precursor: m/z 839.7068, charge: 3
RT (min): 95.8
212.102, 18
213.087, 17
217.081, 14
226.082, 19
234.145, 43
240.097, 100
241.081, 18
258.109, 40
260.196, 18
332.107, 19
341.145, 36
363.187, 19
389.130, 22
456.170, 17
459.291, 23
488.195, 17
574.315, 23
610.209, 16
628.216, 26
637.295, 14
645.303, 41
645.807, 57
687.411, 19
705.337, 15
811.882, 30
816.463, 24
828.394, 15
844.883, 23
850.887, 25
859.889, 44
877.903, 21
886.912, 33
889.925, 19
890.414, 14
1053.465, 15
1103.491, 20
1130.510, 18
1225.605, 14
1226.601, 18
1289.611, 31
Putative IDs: no reliable match
Observed mass: 2516.099 Da

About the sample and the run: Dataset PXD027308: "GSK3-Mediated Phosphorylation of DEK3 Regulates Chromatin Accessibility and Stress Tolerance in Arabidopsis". Origin (species): Arabidopsis thaliana. Conditions of this sample: material: seedling nuclei; time: 10 days old; genotype: DEK3 T313D-GFP (phospho-mimic); treatment: GFP immunoprecipitation; extract: anti-GFP pull-down of cross-linked nuclear extract. Proteins were proteolysed with trypsin. Fragment spectra were generated by HCD and measured on Q Exactive.